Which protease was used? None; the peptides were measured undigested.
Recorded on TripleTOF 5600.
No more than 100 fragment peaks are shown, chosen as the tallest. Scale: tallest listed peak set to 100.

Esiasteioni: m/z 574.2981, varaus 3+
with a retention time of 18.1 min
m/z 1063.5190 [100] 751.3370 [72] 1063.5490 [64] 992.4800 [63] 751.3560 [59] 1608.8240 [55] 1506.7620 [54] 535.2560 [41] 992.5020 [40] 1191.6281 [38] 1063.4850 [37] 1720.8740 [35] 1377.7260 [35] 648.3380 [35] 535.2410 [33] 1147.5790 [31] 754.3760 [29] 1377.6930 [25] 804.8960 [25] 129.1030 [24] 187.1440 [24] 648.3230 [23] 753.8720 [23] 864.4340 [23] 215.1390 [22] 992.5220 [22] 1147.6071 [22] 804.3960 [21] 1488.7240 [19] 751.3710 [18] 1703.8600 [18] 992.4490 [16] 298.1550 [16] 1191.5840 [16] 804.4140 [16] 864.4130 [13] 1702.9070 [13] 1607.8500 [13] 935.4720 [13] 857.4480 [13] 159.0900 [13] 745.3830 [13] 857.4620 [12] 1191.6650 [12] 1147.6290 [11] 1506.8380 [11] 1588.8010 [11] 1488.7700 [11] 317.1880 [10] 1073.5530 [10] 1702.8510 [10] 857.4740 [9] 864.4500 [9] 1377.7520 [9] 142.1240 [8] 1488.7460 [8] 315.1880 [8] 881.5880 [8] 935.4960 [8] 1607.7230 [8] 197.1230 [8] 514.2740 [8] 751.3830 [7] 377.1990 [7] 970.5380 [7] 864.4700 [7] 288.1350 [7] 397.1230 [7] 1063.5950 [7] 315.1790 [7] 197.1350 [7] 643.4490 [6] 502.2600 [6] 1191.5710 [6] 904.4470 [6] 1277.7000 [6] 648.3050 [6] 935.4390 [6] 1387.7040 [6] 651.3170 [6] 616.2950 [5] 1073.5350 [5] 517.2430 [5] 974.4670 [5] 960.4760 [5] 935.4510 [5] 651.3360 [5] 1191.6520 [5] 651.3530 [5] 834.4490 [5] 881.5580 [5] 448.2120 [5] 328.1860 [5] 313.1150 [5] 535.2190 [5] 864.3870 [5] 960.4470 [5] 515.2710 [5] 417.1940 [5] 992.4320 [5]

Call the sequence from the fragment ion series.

From precursor m/z 574.2981 and charge 3+, the neutral mass comes to 1719.872 Da.

Reading from the C-terminal end, the y series starts at water plus a proton (19.018):
y(n) 448.2120: +429.1942 = a gap (residues unknown)
y(n) 535.2410: +87.0290 = S
y(n) 648.3380: +113.0970 = L/I
y(n) 751.3370: +102.9990 = C
y(n) 864.4340: +113.0970 = L/I
y(n) 935.4720: +71.0380 = A
y(n) 992.4800: +57.0080 = G
y(n) 1063.5190: +71.0390 = A
y(n) 1191.6281: +128.1091 = K
y(n) 1377.6930: +186.0649 = W
Delta mass, final y ion to intact peptide (MH+): 343.19 = a gap (residues unknown)

b series read N-terminus first; origin at a proton (1.007):
b2 215.1390: +214.1317 = a gap (could be L/I + T, in either order)
b(n) 857.4480: +642.3090 = a gap (residues unknown)
b(n) 970.5380: +113.0900 = L/I
b(n) 1073.5530: +103.0150 = C

From b 215.1390, y 1377.6930 and the neutral mass: 129.06 = E

Reading, N- to C-terminus: <gap 214.1317>EWKAGALCLS<gap 429.1942> (unresolved stretches are given as masses). L stands for leucine or isoleucine, which have the same mass.

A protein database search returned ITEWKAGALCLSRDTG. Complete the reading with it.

214.1317 = IT (calculated 214.132)
429.1942 = RDTG (calculated 429.197)
Whole peptide: calculated 1719.861 Da, measured 1719.872.

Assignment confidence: 99%
Fragment ions:
ion	m/z
y11	1063.5190
y7	751.3370
y10	992.4800
y14	1506.7620
y12	1191.6281
precursor	1720.8740
y6	648.3380
y5	535.2410
y14 2+ 13C	754.3760
y13	1377.6930
y15 2+ 13C	804.8960
a2	187.1440
y14 2+	753.8720
y8	864.4340
b2	215.1390
y15 2+	804.3960
y14-H2O	1488.7240
y9	935.4720
b8	857.4480
W immonium	159.0900
b10	1073.5530
b9	970.5380
int. ALC	288.1350
y5-H2O	517.2430
y10-H2O	974.4670
y4	448.2120